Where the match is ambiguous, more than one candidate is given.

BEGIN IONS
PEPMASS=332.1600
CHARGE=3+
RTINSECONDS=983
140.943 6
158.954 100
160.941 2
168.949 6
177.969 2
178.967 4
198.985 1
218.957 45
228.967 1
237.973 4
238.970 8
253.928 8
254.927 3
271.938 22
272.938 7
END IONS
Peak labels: none
Rank 1: HGPFM[+15.9949]PHR
Probability correct: 60%
Also possible: none of these (confidence 40%)

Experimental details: Proteins were cut into peptides with trypsin. Recorded with HCD fragmentation (instrument: Orbitrap Exploris 480).